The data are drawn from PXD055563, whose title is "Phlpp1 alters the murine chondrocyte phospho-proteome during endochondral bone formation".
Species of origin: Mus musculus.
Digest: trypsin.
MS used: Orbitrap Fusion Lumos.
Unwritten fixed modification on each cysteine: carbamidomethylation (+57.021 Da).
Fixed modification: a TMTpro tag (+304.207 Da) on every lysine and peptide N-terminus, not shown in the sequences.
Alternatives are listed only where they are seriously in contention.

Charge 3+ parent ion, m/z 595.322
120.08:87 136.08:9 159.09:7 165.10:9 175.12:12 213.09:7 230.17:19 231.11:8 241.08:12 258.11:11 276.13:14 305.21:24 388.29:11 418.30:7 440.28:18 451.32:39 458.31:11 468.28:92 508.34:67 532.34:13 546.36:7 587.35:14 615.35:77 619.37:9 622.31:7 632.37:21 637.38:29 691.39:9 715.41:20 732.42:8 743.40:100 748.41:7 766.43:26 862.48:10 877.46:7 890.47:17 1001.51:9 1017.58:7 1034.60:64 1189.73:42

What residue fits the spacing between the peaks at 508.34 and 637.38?
Peak-to-peak difference 129.04; matches glutamate (E), residue mass 129.04.

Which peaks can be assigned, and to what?
- 120.08: immonium F
- 136.08: immonium Y
- 258.11: int(QE)
- 276.13: int(FQ)
- 305.21: cleaved tag
- 440.28: a1
- 451.32: y1
- 468.28: b1
- 508.34: y2
- 587.35: a2
- 615.35: b2
- 619.37: y3-18
- 637.38: y3
- 715.41: a3
- 743.40: b3
- 748.41: y4-18
- 766.43: y4
- 862.48: a4
- 877.46: y5-17
- 890.47: b4
- 1001.51: b5-17

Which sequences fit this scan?
YFQFQEEGK, probability 99%